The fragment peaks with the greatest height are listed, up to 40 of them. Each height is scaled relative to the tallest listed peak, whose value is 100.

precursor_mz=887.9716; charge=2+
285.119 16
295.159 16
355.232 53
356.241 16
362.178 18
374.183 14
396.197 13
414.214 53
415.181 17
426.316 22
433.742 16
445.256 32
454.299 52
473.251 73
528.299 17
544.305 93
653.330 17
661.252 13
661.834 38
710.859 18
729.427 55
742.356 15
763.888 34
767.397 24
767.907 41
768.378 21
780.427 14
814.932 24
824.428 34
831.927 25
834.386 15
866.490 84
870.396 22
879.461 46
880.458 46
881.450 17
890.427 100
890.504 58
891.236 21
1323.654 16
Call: LQIVYYEHGKPQTAK
Confidence: 0.99
PTMs: none; Molecular formula: C82H127N21O23; Calculated mass: 1773.9414 Da; Error: -7.2 ppm; Bond coverage: 8 of 14; Order not fixed by the main ion series: L1-Q2, G9-K10, P11-A14
Assignments: 544.305 [y5] | 729.427 [y7] | 866.490 [y8] | 433.742 [y8²⁺] | 710.859 [y12²⁺] | 767.397 [y13²⁺] | 355.232 [b3] | 454.299 [b4] | 780.427 [b6] | 814.932 [b14²⁺] | 879.461 [parent-NH3²⁺]

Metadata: Sample source (organism): Flavobacterium sp. F52. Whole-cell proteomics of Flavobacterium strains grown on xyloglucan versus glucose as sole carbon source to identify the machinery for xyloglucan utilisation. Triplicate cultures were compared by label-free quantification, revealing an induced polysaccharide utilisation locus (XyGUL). For digestion, trypsin was used. The experiment used Orbitrap Fusion as its mass spectrometer.